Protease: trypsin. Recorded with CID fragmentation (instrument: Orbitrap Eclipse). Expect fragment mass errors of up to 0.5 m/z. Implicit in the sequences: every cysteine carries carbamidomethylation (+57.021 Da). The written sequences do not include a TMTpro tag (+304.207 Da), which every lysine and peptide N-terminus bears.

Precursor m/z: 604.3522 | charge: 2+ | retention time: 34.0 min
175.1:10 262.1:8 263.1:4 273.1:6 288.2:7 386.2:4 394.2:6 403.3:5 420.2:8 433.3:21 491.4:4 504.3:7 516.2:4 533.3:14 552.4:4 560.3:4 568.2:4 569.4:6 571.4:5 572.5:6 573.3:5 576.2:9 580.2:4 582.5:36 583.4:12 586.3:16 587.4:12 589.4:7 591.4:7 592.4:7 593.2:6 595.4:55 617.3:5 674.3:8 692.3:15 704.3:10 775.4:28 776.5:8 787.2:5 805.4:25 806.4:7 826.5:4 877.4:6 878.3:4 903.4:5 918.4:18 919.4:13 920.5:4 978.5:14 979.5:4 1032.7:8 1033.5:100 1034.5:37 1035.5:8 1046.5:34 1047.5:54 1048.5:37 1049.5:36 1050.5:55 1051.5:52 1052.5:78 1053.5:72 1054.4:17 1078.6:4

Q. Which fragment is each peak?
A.
m/z 175.1: y1
m/z 273.1: y2-NH3
m/z 386.2: y3-NH3
m/z 403.3: y3
m/z 433.3: b1
m/z 504.3: b2
m/z 516.2: y4
m/z 595.4: precursor-H2O^2+
m/z 617.3: y5
m/z 674.3: b4-H2O
m/z 692.3: b4
m/z 704.3: y6
m/z 775.4: y7
m/z 776.5: y7 isotope
m/z 805.4: b5
m/z 806.4: b5 isotope
m/z 918.4: b6
m/z 919.4: b6 isotope
m/z 1033.5: b7
m/z 1034.5: b7 isotope

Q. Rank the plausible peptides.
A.
* QASTLIDR (confidence 99%)

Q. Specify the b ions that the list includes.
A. b1, b2, b4, b5, b6 and b7.

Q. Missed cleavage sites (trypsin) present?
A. The peptide contains none.